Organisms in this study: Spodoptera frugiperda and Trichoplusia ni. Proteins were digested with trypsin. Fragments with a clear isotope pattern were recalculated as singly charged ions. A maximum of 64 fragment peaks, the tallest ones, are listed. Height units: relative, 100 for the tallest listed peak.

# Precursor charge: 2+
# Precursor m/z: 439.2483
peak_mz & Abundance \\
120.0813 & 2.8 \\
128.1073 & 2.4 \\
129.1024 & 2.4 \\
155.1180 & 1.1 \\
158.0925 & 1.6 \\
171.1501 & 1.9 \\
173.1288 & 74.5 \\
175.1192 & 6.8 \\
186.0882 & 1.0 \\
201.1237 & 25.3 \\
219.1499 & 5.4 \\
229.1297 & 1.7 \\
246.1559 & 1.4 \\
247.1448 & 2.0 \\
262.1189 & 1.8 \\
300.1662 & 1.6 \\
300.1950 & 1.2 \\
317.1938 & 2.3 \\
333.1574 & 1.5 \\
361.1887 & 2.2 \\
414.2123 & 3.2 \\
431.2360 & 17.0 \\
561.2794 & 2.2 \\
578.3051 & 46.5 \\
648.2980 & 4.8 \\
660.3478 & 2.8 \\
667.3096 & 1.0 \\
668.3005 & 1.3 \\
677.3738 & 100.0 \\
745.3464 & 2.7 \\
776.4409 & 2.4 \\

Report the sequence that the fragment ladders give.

Taking the precursor at m/z 439.2483 with its charge of 2+, we get a neutral mass of 876.482 Da.

We read the y series from the C-terminus, starting from water plus a proton (19.018):
y1 175.1192: +156.1014 = R
y2 246.1559: +71.0367 = A
y3 317.1938: +71.0379 = A
y4 431.2360: +114.0422 = N
y5 578.3051: +147.0691 = F
y6 677.3738: +99.0687 = V
y7 776.4409: +99.0671 = V
Delta (MH+ - last y): 101.05 = T

Here is the b series, read from the N-terminus and starting from a proton (1.007):
b2 201.1237: +200.1164 = possibly L/I + S, or T + V
b3 300.1950: +99.0713 = V

Matched peptide: TVVFNAAR. Calculated mass: 876.482 Da.

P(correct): 99%
Peaks accounted for: 120.0813 is immonium F, 158.0925 is y1-NH3, 173.1288 is a2, 175.1192 is y1, 186.0882 is internal NA, 201.1237 is b2, 219.1499 is internal VF-CO, 229.1297 is y2-NH3, 246.1559 is y2, 247.1448 is internal VF, 262.1189 is internal FN, 300.1662 is y3-NH3, 300.1950 is b3, 317.1938 is y3, 333.1574 is internal FNA, 361.1887 is internal VFN, 414.2123 is y4-NH3, 431.2360 is y4, 561.2794 is y5-NH3, 578.3051 is y5, 660.3478 is y6-NH3, 677.3738 is y6, 776.4409 is y7